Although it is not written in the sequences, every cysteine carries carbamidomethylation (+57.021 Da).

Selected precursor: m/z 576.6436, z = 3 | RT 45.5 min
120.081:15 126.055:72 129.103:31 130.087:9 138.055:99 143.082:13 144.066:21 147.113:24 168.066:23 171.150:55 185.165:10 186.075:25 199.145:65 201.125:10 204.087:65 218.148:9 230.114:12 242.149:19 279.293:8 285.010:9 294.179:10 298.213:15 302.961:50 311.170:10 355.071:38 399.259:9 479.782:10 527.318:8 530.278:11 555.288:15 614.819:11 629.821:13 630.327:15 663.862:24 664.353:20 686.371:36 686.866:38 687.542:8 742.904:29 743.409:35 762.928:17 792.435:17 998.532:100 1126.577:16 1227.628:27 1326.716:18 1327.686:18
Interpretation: VVVTQPNTKYTFK with O-linked sugar of composition HexNAc1 (+203.079 Da) (unlocalised)
Confidence in the match: 90%
Annotation: y8 = 998.532; ox HexNAc fragment = 138.055; b2 = 199.145; ox HexNAc = 204.087; a2 = 171.150; y1-H2O = 129.103; y10 = 1227.628; ox HexNAc-H2O = 186.075; y1 = 147.113; y11^2+ = 663.862; ox HexNAc-2H2O = 168.066; ox HexNAc fragment = 144.066; y11 = 1326.716; Y0^2+ = 762.928; y9 = 1126.577; y9-NH3^2+ = 555.288; imm(F) = 120.081; b3 = 298.213; int. TQ = 230.114; int. VT = 201.125; y2 = 294.179; y1-NH3 = 130.087; b4 = 399.259; b5 = 527.318

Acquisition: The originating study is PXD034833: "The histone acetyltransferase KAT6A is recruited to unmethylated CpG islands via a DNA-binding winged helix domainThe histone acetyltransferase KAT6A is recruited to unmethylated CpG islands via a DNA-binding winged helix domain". The analysed material came from Homo sapiens. Recorded for this sample: strain: HEK293; material: cells; extract: FLAG immunoprecipitation. Protein digestion was performed with trypsin. Instrument: Q Exactive HF; fragmentation: HCD.